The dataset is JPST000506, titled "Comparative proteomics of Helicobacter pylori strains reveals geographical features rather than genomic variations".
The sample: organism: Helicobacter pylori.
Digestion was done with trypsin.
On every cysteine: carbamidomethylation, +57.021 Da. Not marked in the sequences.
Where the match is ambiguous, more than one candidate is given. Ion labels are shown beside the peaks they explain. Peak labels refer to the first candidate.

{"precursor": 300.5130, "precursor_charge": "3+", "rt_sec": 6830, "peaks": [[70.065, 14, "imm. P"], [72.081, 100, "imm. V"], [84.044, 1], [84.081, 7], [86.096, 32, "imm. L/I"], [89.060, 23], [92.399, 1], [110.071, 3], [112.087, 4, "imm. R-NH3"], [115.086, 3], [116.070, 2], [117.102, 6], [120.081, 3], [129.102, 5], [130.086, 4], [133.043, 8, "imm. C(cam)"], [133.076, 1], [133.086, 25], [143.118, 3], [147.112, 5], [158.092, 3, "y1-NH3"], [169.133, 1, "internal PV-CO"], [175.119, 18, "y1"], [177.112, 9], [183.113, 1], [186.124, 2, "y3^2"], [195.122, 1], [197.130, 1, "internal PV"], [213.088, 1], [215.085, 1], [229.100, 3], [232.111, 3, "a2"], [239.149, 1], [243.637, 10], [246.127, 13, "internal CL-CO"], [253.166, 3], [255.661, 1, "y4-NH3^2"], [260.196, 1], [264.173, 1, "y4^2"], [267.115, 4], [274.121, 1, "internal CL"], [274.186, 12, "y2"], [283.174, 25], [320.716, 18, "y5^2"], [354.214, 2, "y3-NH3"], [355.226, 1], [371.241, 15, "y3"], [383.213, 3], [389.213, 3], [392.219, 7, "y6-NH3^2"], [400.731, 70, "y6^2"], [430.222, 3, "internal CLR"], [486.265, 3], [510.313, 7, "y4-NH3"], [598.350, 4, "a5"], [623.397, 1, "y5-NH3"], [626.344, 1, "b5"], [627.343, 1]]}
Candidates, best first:
1. VCLRPVR (prob. 99%)
Modifications: only the fixed ones
Error: +0.1 ppm
Bonds covered: 6 of 6
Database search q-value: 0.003
From protein: Isocitrate dehydrogenase [NADP] (icd, P56063)
Residues: 136-142
Measured neutral mass: 898.517 Da
Residues whose order the peaks leave open: none